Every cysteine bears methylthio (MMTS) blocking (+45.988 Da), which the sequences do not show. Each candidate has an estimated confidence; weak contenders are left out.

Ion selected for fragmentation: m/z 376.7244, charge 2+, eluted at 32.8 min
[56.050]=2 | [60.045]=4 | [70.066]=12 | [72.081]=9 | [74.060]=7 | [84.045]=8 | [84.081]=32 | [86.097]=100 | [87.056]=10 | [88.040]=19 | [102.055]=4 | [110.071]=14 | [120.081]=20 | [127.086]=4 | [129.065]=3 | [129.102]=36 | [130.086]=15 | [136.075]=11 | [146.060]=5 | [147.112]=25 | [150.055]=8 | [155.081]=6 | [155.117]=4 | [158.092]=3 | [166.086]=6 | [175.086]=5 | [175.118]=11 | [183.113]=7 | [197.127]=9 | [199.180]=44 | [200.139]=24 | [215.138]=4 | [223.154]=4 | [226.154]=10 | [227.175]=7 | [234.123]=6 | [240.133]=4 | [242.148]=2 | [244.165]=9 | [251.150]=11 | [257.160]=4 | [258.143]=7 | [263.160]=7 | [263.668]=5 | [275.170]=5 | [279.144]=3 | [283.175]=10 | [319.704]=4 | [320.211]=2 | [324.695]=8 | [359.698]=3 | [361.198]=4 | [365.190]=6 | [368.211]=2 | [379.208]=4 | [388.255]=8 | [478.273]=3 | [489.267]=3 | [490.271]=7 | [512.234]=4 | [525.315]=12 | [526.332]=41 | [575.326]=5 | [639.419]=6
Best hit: NLHGALK, favoured, 80%; alternatively LHNGIAK, outside chance, 5%
Neutral mass: 751.434 Da
Fragment matches for the leading candidate: {"y1": 147.112, "y4": 388.255, "y5": 525.315, "y5²⁺": 263.160, "y6²⁺": 319.704, "b3": 365.190, "y1-H2O": 129.102, "y1-NH3": 130.086, "a1": 87.056, "a2": 200.139, "parent-NH3²⁺": 368.211, "internal GAL": 242.148, "internal LHGA": 379.208, "K-NH3 immonium": 84.081, "L/I immonium": 86.097, "H immonium": 110.071}

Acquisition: Taxon: Saccharomyces cerevisiae. Experimental condition: material: whole cell lysate, affinity pulldown eluate; medium: YPD; time: mid-exponential phase. The digest was prepared with trypsin. Data acquired on Q Exactive.